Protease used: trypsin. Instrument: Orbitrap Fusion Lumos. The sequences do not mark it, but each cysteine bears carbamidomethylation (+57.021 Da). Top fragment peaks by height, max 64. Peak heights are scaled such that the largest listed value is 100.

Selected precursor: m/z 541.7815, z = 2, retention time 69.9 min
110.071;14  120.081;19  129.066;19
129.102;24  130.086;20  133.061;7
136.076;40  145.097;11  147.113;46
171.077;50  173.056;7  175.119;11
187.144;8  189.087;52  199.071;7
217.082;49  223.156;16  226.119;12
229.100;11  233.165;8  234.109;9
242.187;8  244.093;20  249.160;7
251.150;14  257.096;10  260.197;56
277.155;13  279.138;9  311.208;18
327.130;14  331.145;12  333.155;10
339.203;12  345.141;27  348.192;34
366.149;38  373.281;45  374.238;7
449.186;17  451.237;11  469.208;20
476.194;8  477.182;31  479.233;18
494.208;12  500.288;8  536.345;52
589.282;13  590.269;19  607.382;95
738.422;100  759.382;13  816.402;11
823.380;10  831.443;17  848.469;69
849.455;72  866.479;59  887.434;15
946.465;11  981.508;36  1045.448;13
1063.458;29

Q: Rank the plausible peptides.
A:
* TDQMAYLLK, probability 99%

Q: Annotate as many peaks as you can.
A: 147.113 -> y1, 260.197 -> y2, 373.281 -> y3, 536.345 -> y4, 607.382 -> y5, 738.422 -> y6, 866.479 -> y7, 981.508 -> y8, 217.082 -> b2, 345.141 -> b3, 129.102 -> y1-H2O, 130.086 -> y1-NH3, 242.187 -> y2-H2O, 849.455 -> y7-NH3, 199.071 -> b2-H2O, 327.130 -> b3-H2O, 189.087 -> a2, 244.093 -> int(DQ), 249.160 -> int(YL-CO), 277.155 -> int(YL), 331.145 -> int(QMA), 348.192 -> int(AYL), 366.149 -> int(MAY), 479.233 -> int(MAYL), 494.208 -> int(QMAY), 136.076 -> Y immonium

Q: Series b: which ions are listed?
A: b2 and b3.

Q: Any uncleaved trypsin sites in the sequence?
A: Count: 0.

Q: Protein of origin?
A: Glyceraldehyde-3-phosphate dehydrogenase (g.32510, A0A1B6ENF3, Cuerna arida), residues 95 to 103.

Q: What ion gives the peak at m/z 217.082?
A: The peak at m/z 217.082 is assigned to b2, which represents the first 2 residues (TD), charge 1+.